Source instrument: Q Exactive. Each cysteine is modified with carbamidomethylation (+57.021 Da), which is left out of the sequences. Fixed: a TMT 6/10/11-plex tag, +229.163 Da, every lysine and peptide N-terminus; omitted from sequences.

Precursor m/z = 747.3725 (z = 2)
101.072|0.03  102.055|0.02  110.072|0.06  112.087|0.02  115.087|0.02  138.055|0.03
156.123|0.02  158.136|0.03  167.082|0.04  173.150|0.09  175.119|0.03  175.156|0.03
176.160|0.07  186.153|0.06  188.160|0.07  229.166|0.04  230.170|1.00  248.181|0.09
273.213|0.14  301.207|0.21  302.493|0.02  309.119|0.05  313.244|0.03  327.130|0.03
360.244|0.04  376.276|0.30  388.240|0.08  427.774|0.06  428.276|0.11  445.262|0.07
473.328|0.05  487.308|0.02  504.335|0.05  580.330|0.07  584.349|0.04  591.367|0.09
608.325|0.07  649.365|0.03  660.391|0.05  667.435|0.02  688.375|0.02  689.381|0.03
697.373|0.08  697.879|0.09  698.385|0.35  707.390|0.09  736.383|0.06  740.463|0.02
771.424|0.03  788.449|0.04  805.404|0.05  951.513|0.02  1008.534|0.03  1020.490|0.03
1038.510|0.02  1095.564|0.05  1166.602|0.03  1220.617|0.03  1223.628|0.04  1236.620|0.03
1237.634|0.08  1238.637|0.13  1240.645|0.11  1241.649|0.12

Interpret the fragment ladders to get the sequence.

The neutral mass is 1492.730 Da for the 2+ precursor at m/z 747.3725.

The y series is read from the C-terminus and starts from water plus a proton (19.018):
y1 376.276: +357.258 = K(+229.16)
y2 504.335: +128.059 = Q
y3 591.367: +87.032 = S
Remainder from the last y ion to MH+: 902.37 = unidentified residues

Starting from a proton (1.007), the b series reads from the N-terminus:
b1 301.207: +300.200 = A with the terminal +229.16
b2 388.240: +87.033 = S
b3 445.262: +57.022 = G
b4 608.325: +163.063 = Y
b5 736.383: +128.058 = Q

Between the cleavages of b 736.383 and y 591.367, by the precursor mass: 166.99 = S(+79.97)

This spectrum was matched to ASGYQS(+79.97)SQK, which has a computed mass of 1492.733 Da.

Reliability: almost certain
What each peak is: 376.276 (y1); 504.335 (y2); 591.367 (y3); 301.207 (b1); 388.240 (b2); 445.262 (b3); 608.325 (b4); 736.383 (b5); 487.308 (y2-17); 660.391 (y4-98); 788.449 (y5-98); 951.513 (y6-98); 1008.534 (y7-98); 1095.564 (y8-98); 805.404 (b6-98); 1020.490 (b8-98); 273.213 (a1); 360.244 (a2); 580.330 (a4); 698.385 (precursor-98^2); 101.072 (imm(Q)); 230.170 (whole tag)